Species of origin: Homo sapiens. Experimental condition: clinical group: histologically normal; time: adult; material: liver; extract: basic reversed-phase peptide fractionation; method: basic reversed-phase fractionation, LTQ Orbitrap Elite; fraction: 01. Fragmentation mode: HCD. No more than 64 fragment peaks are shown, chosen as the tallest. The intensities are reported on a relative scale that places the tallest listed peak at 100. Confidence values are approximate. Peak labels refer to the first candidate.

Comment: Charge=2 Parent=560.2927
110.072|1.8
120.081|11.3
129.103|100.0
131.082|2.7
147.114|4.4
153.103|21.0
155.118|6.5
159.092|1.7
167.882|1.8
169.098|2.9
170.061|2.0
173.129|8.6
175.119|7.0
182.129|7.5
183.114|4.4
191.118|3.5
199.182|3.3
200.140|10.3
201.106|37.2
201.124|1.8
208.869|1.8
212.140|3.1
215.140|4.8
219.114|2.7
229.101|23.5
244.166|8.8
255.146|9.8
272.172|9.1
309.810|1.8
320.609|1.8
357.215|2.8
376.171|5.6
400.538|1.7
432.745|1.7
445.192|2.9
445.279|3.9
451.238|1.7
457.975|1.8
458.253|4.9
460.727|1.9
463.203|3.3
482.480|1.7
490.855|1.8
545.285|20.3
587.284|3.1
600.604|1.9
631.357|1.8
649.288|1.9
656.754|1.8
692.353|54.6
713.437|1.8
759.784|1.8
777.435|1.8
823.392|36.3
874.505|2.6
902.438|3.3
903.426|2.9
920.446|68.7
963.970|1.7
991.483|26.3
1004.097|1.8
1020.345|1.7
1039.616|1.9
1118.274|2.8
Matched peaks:
120.081 F immonium
159.092 W immonium
169.098 int. AP
175.119 y1
182.129 b2-18
183.114 b2-17
200.140 b2
201.106 int. PM-28
229.101 int. PM
255.146 y2-17
272.172 y2
376.171 int. PMF
458.253 y3
460.727 y7(2+)
463.203 int. PMFS
545.285 y4
692.353 y5
823.392 y6
902.438 y7-18
903.426 y7-17
920.446 y7
991.483 y8
Assignment: KAPMFSWPR (confidence 99%)
Theoretical neutral mass: 1118.5695 Da
Bonds covered: 8 of 8
Taxon: Homo sapiens
Observed mass: 1118.571 Da